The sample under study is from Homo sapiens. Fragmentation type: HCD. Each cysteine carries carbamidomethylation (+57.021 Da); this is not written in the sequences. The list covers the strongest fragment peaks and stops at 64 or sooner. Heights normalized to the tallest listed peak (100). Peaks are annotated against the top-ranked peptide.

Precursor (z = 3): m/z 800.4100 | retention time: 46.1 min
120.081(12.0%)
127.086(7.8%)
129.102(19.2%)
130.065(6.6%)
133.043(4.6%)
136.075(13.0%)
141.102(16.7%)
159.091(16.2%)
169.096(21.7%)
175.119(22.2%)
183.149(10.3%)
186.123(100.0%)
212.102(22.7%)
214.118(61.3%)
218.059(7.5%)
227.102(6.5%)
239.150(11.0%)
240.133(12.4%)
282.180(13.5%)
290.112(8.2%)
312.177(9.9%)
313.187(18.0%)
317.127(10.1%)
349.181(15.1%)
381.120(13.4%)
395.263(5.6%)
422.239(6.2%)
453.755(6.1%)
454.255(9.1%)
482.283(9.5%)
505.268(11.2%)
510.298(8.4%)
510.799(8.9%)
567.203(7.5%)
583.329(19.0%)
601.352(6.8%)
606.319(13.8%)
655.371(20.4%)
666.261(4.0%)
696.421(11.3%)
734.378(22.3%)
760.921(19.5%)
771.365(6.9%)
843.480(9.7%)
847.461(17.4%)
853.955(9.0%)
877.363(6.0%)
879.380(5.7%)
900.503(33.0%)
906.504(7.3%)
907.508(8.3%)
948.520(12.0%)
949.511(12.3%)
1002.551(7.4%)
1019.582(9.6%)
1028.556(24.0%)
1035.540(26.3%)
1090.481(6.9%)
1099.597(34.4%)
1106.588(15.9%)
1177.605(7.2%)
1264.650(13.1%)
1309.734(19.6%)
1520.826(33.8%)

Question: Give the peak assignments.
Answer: 120.08 (F immonium), 133.04 (C(cam) immonium), 136.08 (Y immonium), 159.09 (W immonium), 175.12 (y1), 186.12 (a2), 212.10 (PN internal), 214.12 (b2), 218.06 (GC internal), 282.18 (PLA internal), 312.18 (y2), 313.19 (b3), 317.13 (VGC internal), 381.12 (GCY internal), 422.24 (PNPL internal), 482.28 (y4), 567.20 (GCYW internal), 583.33 (y5), 655.37 (y12++), 696.42 (y6), 760.92 (y14++), 843.48 (y7), 853.96 (y15++), 879.38 (b7), 900.50 (y8), 1028.56 (y9), 1090.48 (b9), 1099.60 (y10), 1309.73 (y12), 1520.83 (y14)

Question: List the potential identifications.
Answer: NVVGCYWPNPLAQGFITGIHR, probability 99%

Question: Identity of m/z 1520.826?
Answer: That's y14 at m/z 1520.826, in other words the last 14 residues (PNPLAQGFITGIHR), charge 1+.

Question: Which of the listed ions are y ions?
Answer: y1, y2, y4, y5, y6, y7, y8, y9, y10, y12, y14 and y15.

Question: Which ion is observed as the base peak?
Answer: m/z 186.123 corresponds to a2, i.e. the first 2 residues (NV), charge 1+, minus CO.